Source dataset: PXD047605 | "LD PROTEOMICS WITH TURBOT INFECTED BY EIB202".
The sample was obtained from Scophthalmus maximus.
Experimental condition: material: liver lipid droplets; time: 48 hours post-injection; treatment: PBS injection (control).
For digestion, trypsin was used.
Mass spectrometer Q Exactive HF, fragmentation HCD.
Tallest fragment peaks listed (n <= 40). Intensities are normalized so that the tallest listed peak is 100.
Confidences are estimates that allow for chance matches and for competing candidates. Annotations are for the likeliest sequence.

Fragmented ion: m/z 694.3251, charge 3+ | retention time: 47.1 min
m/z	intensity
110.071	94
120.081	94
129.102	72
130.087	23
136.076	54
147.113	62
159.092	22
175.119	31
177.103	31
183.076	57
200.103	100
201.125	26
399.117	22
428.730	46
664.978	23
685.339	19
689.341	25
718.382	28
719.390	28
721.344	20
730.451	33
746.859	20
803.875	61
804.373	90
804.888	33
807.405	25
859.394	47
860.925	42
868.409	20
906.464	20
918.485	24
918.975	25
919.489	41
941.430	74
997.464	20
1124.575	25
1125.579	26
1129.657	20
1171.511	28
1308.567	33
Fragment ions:
  147.113 y1+ +K
  721.344 y5+
  1171.511 y9+
  1308.567 y10+ +H
  803.875 y13++ +AQV
  941.430 y15++ +FQ
  200.103 b2+ +AQ
  129.102 y1-H2O+
  130.087 y1-NH3+
  859.394 y14-NH3++
  183.076 b2-NH3+
  110.071 Imm-H
  120.081 Imm-F
  159.092 Imm-W
  804.373 y13++ iso1
Candidate: AQFQAQVHSFTDIC[Carbamidomethyl]WDK
Confidence: good, 90%
Mods: carbamidomethylation on C14 | Precursor error: +3.0 ppm | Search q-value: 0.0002 | Source protein: Mitochondrial import inner membrane translocase subunit (TIMM8B, A0A2U9B3N7) | Protein positions: 29-45 | Measured neutral mass: 2079.953 Da | Residues the ladder does not order: A1-Q2, F3-Q4, A5-V7, S9-D12, I13-D16